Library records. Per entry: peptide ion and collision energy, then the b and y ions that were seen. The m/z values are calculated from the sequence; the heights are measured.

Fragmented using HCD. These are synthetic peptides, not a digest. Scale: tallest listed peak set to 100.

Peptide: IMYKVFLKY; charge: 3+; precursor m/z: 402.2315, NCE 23
{182.08, 6} y1
{245.13, 6} b2
{310.18, 5} y2
{399.25, 6} y6++
{423.26, 3} y3
{480.78, 70} y7++
{546.30, 100} y8++
{570.33, 7} y4
{669.40, 9} y5
{782.43, 4} b6
{797.49, 6} y6
{960.56, 2} y7

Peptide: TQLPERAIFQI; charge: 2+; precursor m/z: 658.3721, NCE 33
{132.10, 3} y1
{230.11, 95} b2
{260.16, 5} y2
{343.20, 11} b3
{398.72, 3} b7++
{407.23, 2} y3
{455.26, 1} b8++
{487.28, 1} y8++
{725.39, 2} b6
{747.45, 4} y6
{796.43, 7} b7
{876.49, 3} y7
{909.52, 17} b8
{973.55, 100} y8
{1056.58, 19} b9
{1086.63, 33} y9
{1184.64, 4} b10

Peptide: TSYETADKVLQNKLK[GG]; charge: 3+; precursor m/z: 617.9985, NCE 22
{189.09, 27} b2
{261.16, 6} y1
{352.15, 4} b3
{372.72, 2} y5++
{374.24, 3} y2
{429.26, 4} y6++
{481.19, 9} b4
{498.24, 3} b9++
{502.33, 2} y3
{542.85, 2} y8++
{554.78, 3} b10++
{582.24, 2} b5
{600.36, 8} y9++
{616.38, 10} y4
{618.81, 4} b11++
{635.88, 24} y10++
{653.28, 1} b6
{686.40, 69} y11++
{744.44, 10} y5
{750.92, 62} y12++
{796.42, 4} b14++
{832.45, 100} y13++
{857.52, 4} y6
{875.97, 14} y14++
{896.40, 2} b8
{995.47, 5} b9
{1108.55, 1} b10

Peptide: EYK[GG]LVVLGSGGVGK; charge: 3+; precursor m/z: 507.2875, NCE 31
{147.11, 3} y1
{204.13, 14} y2
{293.11, 1} b2
{303.20, 3} y3
{337.70, 6} y8++
{360.22, 5} y4
{374.21, 2} b5++
{387.23, 2} y9++
{417.25, 12} y5
{504.28, 18} y6
{535.25, 4} b3
{561.30, 100} y7
{648.34, 4} b4
{674.38, 52} y8
{747.40, 14} b5
{773.45, 14} y9
{846.47, 13} b6
{872.52, 2} y10

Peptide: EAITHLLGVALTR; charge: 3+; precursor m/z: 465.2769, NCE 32
{175.12, 13} y1
{195.13, 2} y3++
{201.09, 4} b2
{230.65, 3} y4++
{276.17, 27} y2
{389.25, 42} y3
{460.29, 100} y4
{490.31, 10} y9++
{540.83, 6} y10++
{552.28, 3} b5
{559.36, 10} y5
{597.37, 2} y11++
{616.38, 53} y6
{632.89, 2} y12++
{665.36, 2} b6
{729.46, 20} y7
{835.47, 2} b8
{842.55, 13} y8
{979.60, 1} y9

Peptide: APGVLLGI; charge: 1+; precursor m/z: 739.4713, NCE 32
{169.10, 14} b2
{189.12, 5} y2
{226.12, 27} b3
{302.21, 10} y3
{325.19, 80} b4
{415.29, 11} y4
{438.27, 100} b5
{551.36, 55} b6
{608.38, 17} b7
{668.43, 18} y7

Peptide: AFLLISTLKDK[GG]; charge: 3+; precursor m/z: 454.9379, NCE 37
{219.11, 100} b2
{261.16, 37} y1
{332.20, 29} b3
{376.18, 36} y2
{445.28, 4} b4
{504.28, 65} y3
{617.36, 25} y4
{718.41, 19} y5
{805.44, 57} y6
{918.53, 16} y7
{1031.61, 3} y8

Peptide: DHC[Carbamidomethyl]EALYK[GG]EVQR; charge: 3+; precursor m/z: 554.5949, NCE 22
{175.12, 27} y1
{253.09, 23} b2
{303.18, 23} y2
{387.22, 54} y5++
{402.25, 33} y3
{468.75, 78} y6++
{525.29, 10} y7++
{531.29, 100} y4
{542.17, 11} b4
{566.25, 38} b8++
{613.20, 45} b5
{630.77, 16} b9++
{680.30, 13} b10++
{705.35, 48} y10++
{726.29, 86} b6
{744.33, 13} b11++
{773.43, 50} y5
{889.35, 57} b7
{936.49, 26} y6

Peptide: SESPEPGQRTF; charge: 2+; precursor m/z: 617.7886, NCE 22
{217.08, 22} b2
{267.13, 3} y2
{304.11, 24} b3
{353.19, 5} y6++
{401.17, 2} b4
{423.24, 5} y3
{466.24, 100} y8++
{509.75, 94} y9++
{530.21, 31} b5
{535.25, 6} b10++
{551.29, 2} y4
{608.32, 2} y5
{705.37, 87} y6
{812.34, 3} b8
{834.41, 5} y7
{931.46, 33} y8
{968.44, 3} b9
{1018.50, 18} y9